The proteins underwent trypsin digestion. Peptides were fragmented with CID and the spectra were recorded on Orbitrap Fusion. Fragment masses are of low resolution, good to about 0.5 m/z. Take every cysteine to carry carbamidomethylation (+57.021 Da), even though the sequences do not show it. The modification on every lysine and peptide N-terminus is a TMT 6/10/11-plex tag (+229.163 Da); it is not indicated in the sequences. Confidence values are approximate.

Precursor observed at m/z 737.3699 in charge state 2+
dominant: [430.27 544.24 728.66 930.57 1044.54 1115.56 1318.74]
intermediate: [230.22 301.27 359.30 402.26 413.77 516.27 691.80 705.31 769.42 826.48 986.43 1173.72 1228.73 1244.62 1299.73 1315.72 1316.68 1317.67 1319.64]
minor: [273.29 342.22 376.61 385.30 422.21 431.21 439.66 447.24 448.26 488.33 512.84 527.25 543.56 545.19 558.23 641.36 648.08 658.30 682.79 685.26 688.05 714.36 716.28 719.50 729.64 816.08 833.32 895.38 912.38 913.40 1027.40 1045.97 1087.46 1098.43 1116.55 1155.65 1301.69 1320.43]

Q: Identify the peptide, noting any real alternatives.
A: AENPQGCELAR
Confidence in the match: high, 99%

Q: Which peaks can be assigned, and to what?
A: [(273.29, "a1"), (301.27, "b1"), (342.22, "y3-NH3"), (359.30, "y3"), (402.26, "a2"), (430.27, "b2"), (431.21, "b2 isotope"), (488.33, "y4"), (516.27, "a3"), (527.25, "b3-NH3"), (544.24, "b3"), (545.19, "b3 isotope"), (641.36, "b4"), (705.31, "y6"), (728.66, "prec-H2O(2+)"), (769.42, "b5"), (826.48, "b6"), (913.40, "y8-NH3"), (930.57, "y8"), (986.43, "b7"), (1044.54, "y9"), (1115.56, "b8"), (1116.55, "b8 isotope"), (1155.65, "y10-H2O"), (1173.72, "y10"), (1228.73, "b9"), (1299.73, "b10")]

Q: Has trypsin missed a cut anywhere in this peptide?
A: No missed cleavages.

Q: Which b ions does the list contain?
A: b1, b2, b3, b4, b5, b6, b7, b8, b9 and b10.

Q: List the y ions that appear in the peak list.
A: y3, y4, y6, y8, y9 and y10.

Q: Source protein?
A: Sister chromatid cohesion protein PDS5 B-B (PAPYR_274, A0ABQ8UVB2), residues 237 to 247.